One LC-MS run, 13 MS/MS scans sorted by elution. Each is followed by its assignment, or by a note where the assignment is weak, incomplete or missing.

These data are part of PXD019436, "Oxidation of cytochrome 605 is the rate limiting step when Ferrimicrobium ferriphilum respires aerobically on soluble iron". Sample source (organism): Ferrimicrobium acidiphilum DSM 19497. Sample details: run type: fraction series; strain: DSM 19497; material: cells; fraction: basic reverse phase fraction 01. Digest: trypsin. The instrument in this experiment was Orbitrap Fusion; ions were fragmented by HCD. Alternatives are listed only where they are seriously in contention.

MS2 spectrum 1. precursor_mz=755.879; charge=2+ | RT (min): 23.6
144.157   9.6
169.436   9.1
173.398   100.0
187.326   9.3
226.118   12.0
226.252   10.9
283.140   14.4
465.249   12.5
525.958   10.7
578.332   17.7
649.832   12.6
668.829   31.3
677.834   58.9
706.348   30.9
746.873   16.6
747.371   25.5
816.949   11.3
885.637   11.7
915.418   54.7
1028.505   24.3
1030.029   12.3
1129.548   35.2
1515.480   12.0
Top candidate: no reliable match
Neutral mass: 1509.743 Da

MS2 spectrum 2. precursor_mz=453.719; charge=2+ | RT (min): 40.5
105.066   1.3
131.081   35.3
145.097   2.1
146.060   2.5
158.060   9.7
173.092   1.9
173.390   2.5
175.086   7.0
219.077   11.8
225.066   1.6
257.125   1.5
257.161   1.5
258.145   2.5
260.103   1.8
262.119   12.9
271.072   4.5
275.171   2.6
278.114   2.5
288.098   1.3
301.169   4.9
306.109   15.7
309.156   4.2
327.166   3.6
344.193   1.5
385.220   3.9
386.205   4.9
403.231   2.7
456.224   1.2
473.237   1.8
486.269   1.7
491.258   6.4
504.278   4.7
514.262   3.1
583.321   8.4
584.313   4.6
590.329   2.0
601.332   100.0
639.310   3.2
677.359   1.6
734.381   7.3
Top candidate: unknown
Neutral mass: 905.423 Da

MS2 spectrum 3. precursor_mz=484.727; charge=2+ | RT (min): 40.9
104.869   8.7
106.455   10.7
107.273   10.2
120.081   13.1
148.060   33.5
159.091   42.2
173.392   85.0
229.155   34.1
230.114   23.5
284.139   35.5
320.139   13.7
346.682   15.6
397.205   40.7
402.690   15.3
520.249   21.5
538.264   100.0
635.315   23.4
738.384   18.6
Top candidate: unidentified
Neutral mass: 967.439 Da

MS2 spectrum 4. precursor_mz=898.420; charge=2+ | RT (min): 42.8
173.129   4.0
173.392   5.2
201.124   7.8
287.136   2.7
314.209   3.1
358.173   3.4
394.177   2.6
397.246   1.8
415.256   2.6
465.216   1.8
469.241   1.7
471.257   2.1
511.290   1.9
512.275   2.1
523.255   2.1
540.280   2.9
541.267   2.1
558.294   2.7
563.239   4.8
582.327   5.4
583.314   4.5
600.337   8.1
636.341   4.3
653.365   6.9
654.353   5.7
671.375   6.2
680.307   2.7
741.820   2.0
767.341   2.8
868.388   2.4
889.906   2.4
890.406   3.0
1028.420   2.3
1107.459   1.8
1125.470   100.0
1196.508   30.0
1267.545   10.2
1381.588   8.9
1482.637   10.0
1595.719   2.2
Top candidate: unassigned
Neutral mass: 1794.825 Da

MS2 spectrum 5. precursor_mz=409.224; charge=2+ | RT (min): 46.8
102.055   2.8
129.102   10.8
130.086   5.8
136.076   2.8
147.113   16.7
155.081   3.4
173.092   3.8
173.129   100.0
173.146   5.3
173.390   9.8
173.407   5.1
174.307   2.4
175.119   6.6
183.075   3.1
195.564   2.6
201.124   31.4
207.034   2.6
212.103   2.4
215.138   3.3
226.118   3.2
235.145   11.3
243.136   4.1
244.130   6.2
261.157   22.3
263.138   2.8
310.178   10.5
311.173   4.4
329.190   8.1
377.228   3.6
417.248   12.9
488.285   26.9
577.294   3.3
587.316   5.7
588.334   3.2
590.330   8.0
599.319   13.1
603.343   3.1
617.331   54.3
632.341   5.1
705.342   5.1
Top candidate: SLEAGVNK (90%)
PTMs: none | Molecular formula: C34H60N10O13 | Calculated mass: 816.4341 Da | Protein: Chaperonin GroEL (groEL2, A0A0D8FX83) | Protein's organism: Ferrimicrobium acidiphilum | Neutral mass: 816.433 Da
Ion assignments: immonium E 102.055, y1-18 129.102, y1-17 130.086, y1 147.113, a2 173.129, b2 201.124, int. LE 243.136, y2-17 244.130, y2 261.157, y4 417.248, y5 488.285, y6-18 599.319, y6 617.331

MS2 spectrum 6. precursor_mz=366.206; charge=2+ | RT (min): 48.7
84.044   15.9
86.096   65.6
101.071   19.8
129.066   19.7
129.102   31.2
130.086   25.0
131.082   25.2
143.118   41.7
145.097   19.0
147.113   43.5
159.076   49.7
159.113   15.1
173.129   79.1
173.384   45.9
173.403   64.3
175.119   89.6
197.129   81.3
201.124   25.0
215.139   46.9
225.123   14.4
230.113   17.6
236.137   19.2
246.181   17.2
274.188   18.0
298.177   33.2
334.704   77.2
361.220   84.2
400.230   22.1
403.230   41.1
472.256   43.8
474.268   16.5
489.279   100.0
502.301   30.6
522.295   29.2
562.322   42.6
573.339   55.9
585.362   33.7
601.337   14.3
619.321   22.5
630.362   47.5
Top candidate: TGAVIDR (80%)
Neutral mass: 730.397 Da
Ion assignments: immonium L/I 86.096, a2 131.082, b2 159.076, y1 175.119, b3 230.113, y3 403.230, y4 502.301, y5 573.339, y6 630.362

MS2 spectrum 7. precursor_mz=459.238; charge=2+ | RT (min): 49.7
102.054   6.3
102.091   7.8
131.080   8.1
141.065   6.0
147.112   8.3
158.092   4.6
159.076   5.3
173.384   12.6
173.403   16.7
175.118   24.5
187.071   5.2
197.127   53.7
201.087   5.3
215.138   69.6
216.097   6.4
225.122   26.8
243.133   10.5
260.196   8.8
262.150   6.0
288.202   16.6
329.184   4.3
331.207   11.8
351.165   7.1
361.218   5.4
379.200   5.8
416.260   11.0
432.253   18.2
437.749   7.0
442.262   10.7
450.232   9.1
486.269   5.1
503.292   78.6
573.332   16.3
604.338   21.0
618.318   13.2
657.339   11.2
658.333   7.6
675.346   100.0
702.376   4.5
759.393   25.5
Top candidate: ELGDSQIR (95%)
PTMs: none | Molecular formula: C37H64N12O15 | Calculated mass: 916.4614 Da | Protein: Enoyl-[acyl-carrier-protein] reductase [NADH] (inhA, A0A0D8FYU6) | Protein's organism: Ferrimicrobium acidiphilum | Neutral mass: 916.461 Da
Ion assignments: a1 102.054, y1-17 158.092, y1 175.118, a2 215.138, int. SQ 216.097, b2-18 225.122, b2 243.133, y2 288.202, y3 416.260, precursor-18^2 450.232, y4-17 486.269, y4 503.292, y5 618.318

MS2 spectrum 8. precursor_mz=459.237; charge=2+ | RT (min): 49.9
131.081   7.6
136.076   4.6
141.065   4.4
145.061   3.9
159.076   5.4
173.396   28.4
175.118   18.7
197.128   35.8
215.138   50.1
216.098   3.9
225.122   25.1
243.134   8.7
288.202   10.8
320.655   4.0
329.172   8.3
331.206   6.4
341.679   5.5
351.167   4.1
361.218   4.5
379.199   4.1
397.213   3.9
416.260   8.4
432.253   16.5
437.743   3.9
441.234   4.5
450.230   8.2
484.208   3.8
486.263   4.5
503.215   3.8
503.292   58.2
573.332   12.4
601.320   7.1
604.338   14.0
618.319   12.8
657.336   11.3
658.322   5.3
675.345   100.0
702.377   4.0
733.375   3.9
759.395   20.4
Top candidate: ELGDSQIR (98%)
PTMs: none | Molecular formula: C37H64N12O15 | Calculated mass: 916.4614 Da | Protein: Enoyl-[acyl-carrier-protein] reductase [NADH] (inhA, A0A0D8FYU6) | Protein's organism: Ferrimicrobium acidiphilum | Neutral mass: 916.459 Da
Ion assignments: y1 175.118, a2 215.138, int. SQ 216.098, b2-18 225.122, b2 243.134, y2 288.202, y6-18^2 329.172, y3 416.260, precursor-18^2 450.230, y4-17 486.263, y4 503.292, y5 618.319, y6-18 657.336, y6 675.345

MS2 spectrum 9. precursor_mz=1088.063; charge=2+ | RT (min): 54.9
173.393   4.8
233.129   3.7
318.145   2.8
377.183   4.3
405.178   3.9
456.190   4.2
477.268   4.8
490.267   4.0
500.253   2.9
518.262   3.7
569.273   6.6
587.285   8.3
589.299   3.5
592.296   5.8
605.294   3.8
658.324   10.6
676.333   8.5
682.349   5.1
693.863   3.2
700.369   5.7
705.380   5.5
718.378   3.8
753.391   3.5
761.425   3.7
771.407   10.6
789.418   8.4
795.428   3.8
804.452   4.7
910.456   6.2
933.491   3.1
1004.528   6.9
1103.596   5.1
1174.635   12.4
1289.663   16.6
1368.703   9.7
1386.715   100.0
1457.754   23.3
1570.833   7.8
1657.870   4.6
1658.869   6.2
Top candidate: unknown
Neutral mass: 2174.111 Da

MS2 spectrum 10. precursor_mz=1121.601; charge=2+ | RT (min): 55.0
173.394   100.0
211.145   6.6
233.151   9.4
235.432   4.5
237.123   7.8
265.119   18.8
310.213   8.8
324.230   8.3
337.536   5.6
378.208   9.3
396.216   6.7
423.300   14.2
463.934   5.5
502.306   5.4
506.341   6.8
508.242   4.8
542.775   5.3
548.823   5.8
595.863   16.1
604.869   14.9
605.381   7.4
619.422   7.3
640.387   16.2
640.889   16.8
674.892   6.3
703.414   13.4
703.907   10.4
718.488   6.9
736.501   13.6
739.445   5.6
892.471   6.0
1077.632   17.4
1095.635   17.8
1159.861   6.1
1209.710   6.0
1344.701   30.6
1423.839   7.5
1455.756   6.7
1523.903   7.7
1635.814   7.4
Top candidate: no reliable match
Neutral mass: 2241.187 Da

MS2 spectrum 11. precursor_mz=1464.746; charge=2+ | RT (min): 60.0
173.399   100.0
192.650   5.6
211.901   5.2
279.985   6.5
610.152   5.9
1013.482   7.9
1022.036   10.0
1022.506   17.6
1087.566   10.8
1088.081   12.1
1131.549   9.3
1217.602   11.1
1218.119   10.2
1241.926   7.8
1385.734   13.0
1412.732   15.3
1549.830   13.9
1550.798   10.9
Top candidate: unidentified
Neutral mass: 2927.477 Da

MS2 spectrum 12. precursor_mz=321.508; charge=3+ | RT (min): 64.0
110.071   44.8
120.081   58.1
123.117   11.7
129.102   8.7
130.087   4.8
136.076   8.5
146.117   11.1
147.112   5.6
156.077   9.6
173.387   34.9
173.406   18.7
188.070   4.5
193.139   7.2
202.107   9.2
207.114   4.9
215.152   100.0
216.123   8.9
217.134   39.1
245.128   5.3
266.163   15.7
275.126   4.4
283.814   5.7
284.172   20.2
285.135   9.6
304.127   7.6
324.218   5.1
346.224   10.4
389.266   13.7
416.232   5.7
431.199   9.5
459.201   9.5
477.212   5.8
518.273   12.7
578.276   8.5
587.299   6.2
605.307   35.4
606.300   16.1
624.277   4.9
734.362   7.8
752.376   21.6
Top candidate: LPFSSFHK (98%)
PTMs: none | Molecular formula: C47H67N11O11 | Calculated mass: 961.5022 Da | Protein: Inner membrane metabolite transport protein YdjE (ydjE, A0A0D8FVL2) | Protein's organism: Ferrimicrobium acidiphilum | Neutral mass: 961.502 Da
Ion assignments: immonium H 110.071, immonium F 120.081, y1-18 129.102, y1-17 130.087, y1 147.112, y3^2 216.123, y2-18 266.163, y7^3 283.814, y2 284.172, int. SSFH 459.201, y4 518.273, y5-18 587.299, y5 605.307, y6-18 734.362, y6 752.376

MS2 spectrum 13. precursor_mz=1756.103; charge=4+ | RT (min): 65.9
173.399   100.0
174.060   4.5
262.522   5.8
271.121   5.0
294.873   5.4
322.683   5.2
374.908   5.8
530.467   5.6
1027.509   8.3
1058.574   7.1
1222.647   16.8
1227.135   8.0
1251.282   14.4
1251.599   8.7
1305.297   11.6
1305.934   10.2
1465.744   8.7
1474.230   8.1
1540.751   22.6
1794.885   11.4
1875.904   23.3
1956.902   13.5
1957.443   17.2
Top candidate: no peptide assigned
Neutral mass: 7020.383 Da